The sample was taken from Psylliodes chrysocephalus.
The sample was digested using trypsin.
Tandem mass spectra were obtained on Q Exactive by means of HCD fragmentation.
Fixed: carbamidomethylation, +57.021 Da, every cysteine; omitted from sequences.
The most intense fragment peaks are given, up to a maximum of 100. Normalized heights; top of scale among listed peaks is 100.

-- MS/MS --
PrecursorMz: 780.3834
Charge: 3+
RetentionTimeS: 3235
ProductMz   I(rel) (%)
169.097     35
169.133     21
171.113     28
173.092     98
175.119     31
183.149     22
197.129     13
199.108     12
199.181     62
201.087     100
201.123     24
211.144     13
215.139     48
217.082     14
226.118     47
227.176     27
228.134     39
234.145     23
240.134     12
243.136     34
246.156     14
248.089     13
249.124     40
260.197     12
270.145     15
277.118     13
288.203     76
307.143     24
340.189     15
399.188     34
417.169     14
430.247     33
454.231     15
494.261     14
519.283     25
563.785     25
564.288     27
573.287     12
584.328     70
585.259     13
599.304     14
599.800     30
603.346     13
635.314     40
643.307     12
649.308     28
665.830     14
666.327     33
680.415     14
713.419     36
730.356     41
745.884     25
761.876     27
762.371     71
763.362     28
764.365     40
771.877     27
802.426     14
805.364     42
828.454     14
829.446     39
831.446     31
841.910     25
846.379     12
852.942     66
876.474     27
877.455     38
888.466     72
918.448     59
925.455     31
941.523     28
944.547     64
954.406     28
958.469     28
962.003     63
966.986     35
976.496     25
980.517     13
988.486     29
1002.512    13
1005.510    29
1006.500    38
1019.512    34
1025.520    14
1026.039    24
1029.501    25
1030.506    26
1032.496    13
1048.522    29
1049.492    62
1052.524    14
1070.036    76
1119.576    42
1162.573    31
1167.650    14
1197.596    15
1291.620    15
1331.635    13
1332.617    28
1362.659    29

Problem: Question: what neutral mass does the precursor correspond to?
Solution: The m/z less the proton mass (1.00728), all multiplied by 3, is 2338.128 Da.

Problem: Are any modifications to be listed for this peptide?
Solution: No, none to report.

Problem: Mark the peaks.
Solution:
- a2, 173.092
- b2, 201.087
- y2, 260.197
- b4, 417.169
- y5, 635.314
- y12++, 745.884
- y6, 764.365
- y13++, 802.426
- y14++, 852.942
- y7, 877.455
- y15++, 888.466
- y16++, 962.003
- y8-H2O, 988.486
- y8, 1006.500
- y17++, 1019.512
- y18++, 1070.036
- y9, 1119.576

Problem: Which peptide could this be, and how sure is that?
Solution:
1) AETDFATLNEKLELECQSLK | almost certain
Probable co-eluting peptide: TPAELMLSQCPWK [z=2] - b2 199.108, b3 270.145, b4 399.188, y3 430.247, y6 805.364, y7 918.448, y8 1049.492, y9 1162.573, y10 1291.620, y11 1362.659